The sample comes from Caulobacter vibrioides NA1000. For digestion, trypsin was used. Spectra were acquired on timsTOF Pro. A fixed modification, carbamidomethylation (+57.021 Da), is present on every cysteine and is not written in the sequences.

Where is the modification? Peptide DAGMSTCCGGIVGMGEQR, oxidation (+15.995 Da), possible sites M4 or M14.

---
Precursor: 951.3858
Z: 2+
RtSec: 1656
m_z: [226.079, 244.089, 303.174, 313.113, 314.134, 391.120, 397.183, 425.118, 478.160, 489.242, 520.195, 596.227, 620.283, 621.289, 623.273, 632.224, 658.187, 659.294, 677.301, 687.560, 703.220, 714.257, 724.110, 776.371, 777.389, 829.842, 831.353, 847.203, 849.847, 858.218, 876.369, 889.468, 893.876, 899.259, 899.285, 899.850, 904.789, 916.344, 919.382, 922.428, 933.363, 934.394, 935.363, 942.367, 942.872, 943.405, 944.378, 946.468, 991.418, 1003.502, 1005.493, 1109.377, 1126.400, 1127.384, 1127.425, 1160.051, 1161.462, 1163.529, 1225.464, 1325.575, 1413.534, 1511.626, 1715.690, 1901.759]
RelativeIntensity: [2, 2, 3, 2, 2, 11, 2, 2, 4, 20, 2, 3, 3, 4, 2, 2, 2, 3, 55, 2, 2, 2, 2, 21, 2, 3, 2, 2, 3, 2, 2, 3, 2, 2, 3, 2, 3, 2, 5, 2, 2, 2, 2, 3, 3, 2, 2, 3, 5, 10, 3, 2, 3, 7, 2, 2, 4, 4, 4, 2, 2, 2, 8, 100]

The modification lies on M4, hence DAGM[+15.9949]STCCGGIVGMGEQR. There is a fit between y6 at 677.301, y7 at 776.371 and y10 at 1003.502 and M4, and none between y6 at 677.301, y7 at 776.371 and y10 at 1003.502 and M14.

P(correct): 0.99
Explained peaks:
  303.17 y2
  489.24 y4
  620.28 y5
  677.30 y6
  776.37 y7
  889.47 y8
  946.47 y9
  1003.50 y10
  1163.53 y11
  1511.63 y14
  829.84 y15 2+
  1715.69 y16
  893.88 y17 2+
  244.09 b3
  478.16 b5
  899.26 b8
  1126.40 b11
  1225.46 b12
  1413.53 b14
  659.29 y6-H2O
  849.85 y16-NH3 2+
  226.08 b3-H2O
  1161.46 b12-CH4SO
  919.38 precursor-CH4SO 2+
  942.37 precursor-H2O 2+
  942.87 precursor-NH3 2+
  1901.76 precursor